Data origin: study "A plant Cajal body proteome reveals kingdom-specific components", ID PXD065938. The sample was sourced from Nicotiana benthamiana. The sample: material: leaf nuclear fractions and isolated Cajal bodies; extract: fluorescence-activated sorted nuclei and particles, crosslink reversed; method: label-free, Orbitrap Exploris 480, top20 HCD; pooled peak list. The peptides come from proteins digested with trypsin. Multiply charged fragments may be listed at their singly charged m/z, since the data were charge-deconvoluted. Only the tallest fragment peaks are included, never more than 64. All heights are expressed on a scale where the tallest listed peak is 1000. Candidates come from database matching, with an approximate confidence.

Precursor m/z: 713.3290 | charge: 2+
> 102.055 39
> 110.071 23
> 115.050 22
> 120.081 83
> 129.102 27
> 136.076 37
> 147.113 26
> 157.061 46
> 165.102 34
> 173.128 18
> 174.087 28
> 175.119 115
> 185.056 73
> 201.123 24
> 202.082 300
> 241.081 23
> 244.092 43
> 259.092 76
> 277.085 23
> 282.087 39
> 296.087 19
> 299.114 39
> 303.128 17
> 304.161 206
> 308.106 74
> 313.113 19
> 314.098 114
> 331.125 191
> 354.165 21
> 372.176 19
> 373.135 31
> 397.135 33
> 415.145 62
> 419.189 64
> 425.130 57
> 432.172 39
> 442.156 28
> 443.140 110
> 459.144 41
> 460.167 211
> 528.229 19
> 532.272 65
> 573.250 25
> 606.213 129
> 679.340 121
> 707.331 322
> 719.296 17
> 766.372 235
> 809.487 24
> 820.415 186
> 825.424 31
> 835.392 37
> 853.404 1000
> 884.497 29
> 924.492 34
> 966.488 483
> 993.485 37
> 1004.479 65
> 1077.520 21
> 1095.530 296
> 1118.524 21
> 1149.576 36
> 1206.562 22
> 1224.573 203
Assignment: SNEEISSFLDER
ID confidence: almost certain
Competing matches: nothing close
Modified residues: none; Molecular formula: C59H92N16O25; Calculated monoisotopic mass: 1424.6420 Da; Error: +1.0 ppm; Bonds covered: 10 of 11; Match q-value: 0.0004
Ions assigned:
imm E	102.055
imm F	120.081
int(IS-CO)	173.128
a2	174.087
y1	175.119
b2-NH3	185.056
int(IS)	201.123
b2	202.082
int(EE-H2O)	241.081
int(NE)	244.092
int(EE)	259.092
a3	303.128
y2	304.161
b3-H2O	313.113
b3-NH3	314.098
b3	331.125
int(EEI-H2O)	354.165
int(EEI)	372.176
int(NEE)	373.135
y3	419.189
a4	432.172
b4-H2O	442.156
b4-NH3	443.140
b4	460.167
y4	532.272
b5	573.250
y5	679.340
y6	766.372
y7-H2O	835.392
y7	853.404
y8	966.488
y9-H2O	1077.520
y9	1095.530
y10-H2O	1206.562
y10	1224.573